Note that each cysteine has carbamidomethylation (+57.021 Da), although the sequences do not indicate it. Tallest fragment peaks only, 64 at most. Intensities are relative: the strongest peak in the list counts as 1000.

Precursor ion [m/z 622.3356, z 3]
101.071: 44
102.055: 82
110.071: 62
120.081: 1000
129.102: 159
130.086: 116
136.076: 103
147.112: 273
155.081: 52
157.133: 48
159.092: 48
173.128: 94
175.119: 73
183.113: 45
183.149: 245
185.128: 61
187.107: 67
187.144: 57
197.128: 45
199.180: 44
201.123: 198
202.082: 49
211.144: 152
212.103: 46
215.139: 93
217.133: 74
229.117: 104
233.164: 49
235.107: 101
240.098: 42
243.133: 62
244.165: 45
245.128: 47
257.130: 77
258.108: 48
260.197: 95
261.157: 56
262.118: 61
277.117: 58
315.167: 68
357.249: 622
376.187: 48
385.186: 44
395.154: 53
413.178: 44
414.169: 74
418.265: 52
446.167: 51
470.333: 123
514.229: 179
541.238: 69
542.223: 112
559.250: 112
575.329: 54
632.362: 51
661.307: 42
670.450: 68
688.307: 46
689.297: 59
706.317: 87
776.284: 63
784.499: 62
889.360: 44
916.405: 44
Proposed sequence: QEGPFFLDFNSIIPIK, probability 0.99
PTMs: none
Molecular formula: C90H133N19O24
Calculated monoisotopic mass: 1863.9771 Da
Error: +4.2 ppm
Matched intensity: 72%
Backbone bonds with an ion: 9 of 15
Protein: Calpain-7 (CAPN7, Q9Y6W3)
Position in protein: 793-808
Measured neutral mass: 1863.985 Da
Ions assigned: 101.071 is a1 | 102.055 is immonium E | 120.081 is immonium F | 129.102 is y1-H2O | 130.086 is y1-NH3 | 147.112 is y1 | 155.081 is internal-GP | 173.128 is internal-SI-CO | 183.113 is internal-SI-H2O | 183.149 is internal-IP-CO | 201.123 is internal-SI | 202.082 is internal-NS | 211.144 is internal-IP | 217.133 is internal-PF-CO | 229.117 is internal-LD | 233.164 is internal-FL-CO | 240.098 is b2-H2O | 245.128 is internal-PF | 258.108 is b2 | 260.197 is y2 | 261.157 is internal-FL | 262.118 is internal-FN | 315.167 is internal-NSI | 357.249 is y3 | 376.187 is internal-FLD | 395.154 is b4-NH3 | 470.333 is y4 | 541.238 is b5-H2O | 542.223 is b5-NH3 | 559.250 is b5 | 670.450 is y6 | 688.307 is b6-H2O | 689.297 is b6-NH3 | 706.317 is b6 | 784.499 is y7

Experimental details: Source species: Homo sapiens. Experimental condition: material: breast tumour tissue (FFPE) spiked with super-SILAC mix. Enzyme: trypsin. Fragmentation used: HCD.